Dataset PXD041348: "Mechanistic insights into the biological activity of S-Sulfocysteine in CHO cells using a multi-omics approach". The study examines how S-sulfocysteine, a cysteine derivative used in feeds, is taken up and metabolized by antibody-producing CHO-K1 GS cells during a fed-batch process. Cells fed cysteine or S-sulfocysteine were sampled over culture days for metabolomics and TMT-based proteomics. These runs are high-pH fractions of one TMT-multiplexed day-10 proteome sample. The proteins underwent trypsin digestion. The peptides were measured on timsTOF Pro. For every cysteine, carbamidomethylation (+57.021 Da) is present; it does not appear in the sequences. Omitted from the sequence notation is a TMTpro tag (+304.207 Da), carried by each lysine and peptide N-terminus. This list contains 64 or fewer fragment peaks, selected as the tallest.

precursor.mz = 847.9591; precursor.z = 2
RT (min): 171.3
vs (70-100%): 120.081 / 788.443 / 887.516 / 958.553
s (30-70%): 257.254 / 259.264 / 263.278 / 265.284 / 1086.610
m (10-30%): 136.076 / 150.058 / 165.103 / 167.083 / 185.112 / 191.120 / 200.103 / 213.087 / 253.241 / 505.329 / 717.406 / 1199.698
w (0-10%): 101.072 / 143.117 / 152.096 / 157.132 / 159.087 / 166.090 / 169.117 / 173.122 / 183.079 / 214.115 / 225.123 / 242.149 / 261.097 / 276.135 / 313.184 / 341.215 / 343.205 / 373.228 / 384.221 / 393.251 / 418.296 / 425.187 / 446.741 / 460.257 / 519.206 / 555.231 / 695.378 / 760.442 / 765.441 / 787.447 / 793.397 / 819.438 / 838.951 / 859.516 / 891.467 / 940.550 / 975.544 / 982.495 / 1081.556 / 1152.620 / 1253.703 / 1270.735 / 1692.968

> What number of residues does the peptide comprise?
Number of residues: 13.

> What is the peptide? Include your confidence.
LSPDAVAQLAFQM
Est. probability: 99%

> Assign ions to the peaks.
b5 (788.44) | b6 (887.52) | b7 (958.55) | immonium F (120.08) | b8 (1086.61) | b4 (717.41) | b9 (1199.70) | y1 (150.06) | int. PD (213.09) | b2 (505.33) | int. AQ (200.10) | b10 (1270.74) | b1 (418.30) | b10-NH3 (1253.70) | a6 (859.52) | immonium Q (101.07) | int. QL (242.15) | int. FQ (276.14) | b7-H2O (940.55) | y3 (425.19) | int. QLAF (460.26) | int. AQL (313.18) | int. AQLA (384.22) | precursor-H2O²⁺ (838.95)

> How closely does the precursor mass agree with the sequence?
By calculation the m/z is 847.9590, which means an error of +0.2 ppm.